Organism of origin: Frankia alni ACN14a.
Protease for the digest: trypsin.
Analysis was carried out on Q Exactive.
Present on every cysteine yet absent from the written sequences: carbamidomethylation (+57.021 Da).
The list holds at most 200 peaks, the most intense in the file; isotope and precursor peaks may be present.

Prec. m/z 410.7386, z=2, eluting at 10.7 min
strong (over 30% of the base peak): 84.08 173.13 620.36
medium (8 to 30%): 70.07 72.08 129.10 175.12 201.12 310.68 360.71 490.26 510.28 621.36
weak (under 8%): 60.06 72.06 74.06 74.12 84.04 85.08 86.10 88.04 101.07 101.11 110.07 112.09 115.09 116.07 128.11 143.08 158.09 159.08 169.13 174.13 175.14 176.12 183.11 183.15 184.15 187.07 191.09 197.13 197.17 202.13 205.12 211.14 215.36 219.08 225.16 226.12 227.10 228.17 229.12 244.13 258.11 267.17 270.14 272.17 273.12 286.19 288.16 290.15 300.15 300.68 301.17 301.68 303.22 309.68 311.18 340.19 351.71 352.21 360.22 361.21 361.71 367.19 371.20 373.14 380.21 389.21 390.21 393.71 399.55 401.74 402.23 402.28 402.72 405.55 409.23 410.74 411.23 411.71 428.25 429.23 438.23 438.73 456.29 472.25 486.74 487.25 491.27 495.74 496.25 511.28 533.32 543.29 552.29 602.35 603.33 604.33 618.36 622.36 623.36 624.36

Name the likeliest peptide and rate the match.
TVSMVKR, very high, 99%

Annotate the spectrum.
72.08 imm. V, 74.06 a1, 84.08 imm. K-NH3, 85.08 imm. K-NH3 13C, 101.11 imm. K, 112.09 imm. R-NH3, 158.09 y1-NH3, 173.13 a2, 174.13 a2 13C, 175.12 y1, 175.14 a2 13C2, 176.12 y1 13C, 183.11 b2-H2O, 191.09 int SM-CO, 201.12 b2, 202.13 b2 13C, 219.08 int SM, 228.17 int VK, 267.17 y4++, 270.14 b3-H2O, 286.19 y2-NH3, 288.16 b3, 301.68 y5-H2O++, 303.22 y2, 310.68 y5++, 311.18 y5++ 13C, 351.71 y6-NH3++, 352.21 y6-NH3++ 13C, 360.22 y6++, 401.74 p-H2O++, 402.28 y3, 410.74 p++, 533.32 y4, 602.35 y5-H2O, 603.33 y5-NH3, 620.36 y5, 621.36 y5 13C, 622.36 y5 13C2
Likely co-fragmented peptide: KLDAADKTVDR (3+), giving 290.15 y2, 389.21 y3, 428.25 b4, 490.26 y4, 618.36 y5